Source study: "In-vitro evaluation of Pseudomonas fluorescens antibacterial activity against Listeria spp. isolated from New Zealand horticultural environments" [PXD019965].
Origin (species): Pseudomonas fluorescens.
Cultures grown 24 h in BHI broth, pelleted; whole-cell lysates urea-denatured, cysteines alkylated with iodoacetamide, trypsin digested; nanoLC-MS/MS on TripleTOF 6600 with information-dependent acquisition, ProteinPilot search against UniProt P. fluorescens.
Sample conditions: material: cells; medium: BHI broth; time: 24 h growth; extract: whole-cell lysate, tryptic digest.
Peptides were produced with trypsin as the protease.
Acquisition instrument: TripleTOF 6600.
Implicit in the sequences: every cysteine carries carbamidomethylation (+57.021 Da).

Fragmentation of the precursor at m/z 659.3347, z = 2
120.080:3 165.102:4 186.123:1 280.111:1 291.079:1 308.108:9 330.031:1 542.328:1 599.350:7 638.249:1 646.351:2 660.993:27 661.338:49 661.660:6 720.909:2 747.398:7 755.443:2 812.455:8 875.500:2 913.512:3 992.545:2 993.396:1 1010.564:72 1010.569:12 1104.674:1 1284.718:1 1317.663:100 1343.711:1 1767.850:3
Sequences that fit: {"FCPTGGVGPANIK": 0.99}
Precursor mass error: +0.1 ppm; Intensity explained: 63%
Labelled peaks: {"120.08": "immonium F", "280.11": "a2", "308.11": "b2", "542.33": "y5", "599.35": "y6", "755.44": "y8", "812.46": "y9", "913.51": "y10", "992.55": "y11-18", "1010.56": "y11", "1317.66": "parent"}